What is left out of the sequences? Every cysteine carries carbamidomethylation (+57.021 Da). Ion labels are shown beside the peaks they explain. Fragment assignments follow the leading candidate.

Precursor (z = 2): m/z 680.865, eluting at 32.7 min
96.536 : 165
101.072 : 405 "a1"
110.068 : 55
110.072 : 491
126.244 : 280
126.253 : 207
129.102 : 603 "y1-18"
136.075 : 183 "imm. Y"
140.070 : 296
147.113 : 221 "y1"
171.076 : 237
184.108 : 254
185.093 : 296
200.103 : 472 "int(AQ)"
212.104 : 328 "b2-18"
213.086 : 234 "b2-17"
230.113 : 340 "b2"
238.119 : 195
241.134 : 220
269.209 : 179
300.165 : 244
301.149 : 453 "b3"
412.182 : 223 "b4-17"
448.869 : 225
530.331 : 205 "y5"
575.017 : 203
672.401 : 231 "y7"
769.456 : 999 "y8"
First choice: QTAQYPAANGLVK (almost certain)
From protein: Complement C1q subcomponent subunit C (C1qc, P31722)
Location: 127-139
Stretches of unproven order: Q1-T2, Q4-Y5, N9-V12

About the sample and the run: Sampled organism(s): Rattus rattus. Sample details: material: limb bone; extract: acid-insoluble guanidine hydrochloride extract. Protease for the digest: trypsin. Mass spectrometer used: Q Exactive HF.